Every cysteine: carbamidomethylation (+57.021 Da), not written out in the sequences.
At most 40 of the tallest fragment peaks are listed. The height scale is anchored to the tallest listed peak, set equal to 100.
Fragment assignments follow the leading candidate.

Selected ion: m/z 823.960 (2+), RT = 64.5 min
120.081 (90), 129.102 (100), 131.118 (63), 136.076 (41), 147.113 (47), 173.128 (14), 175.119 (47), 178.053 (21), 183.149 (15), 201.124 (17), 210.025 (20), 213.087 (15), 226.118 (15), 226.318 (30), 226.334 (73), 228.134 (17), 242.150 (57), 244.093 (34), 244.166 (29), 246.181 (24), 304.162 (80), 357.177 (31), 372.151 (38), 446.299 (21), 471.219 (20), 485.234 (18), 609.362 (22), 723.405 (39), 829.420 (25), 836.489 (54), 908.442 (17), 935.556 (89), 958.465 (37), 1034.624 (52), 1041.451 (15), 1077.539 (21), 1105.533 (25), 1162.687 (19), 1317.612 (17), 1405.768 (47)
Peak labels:
- y1-H2O, 129.10
- y8, 935.56
- b2, 242.15
- y7, 836.49
- y9, 1034.62
- y12, 1405.77
- y1, 147.11
- imm Y, 136.08
- y6, 723.41
- int(QDQ), 372.15
- b3, 357.18
- y2, 246.18
- y5, 609.36
- y4, 446.30
- int(DQQV), 471.22
- y10, 1162.69
- b4, 485.23
Best match: LQDQQVVINYSIVK - 0.99
Modifications: none
Elemental formula: C74H123N19O23
Calculated monoisotopic mass: 1645.9039 Da
Intensity explained: 49%
Backbone bonds with an ion: 11 of 13
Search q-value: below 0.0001
Observed mass: 1645.905 Da
Order taken from the database: L1-Q2, S11-I12

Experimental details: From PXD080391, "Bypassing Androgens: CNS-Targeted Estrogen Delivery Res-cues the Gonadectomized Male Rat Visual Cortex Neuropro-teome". Derived from Rattus norvegicus. The sample: strain: Brown Norway; material: visual cortex. The digestion used trypsin. Data acquired on Orbitrap Exploris 480.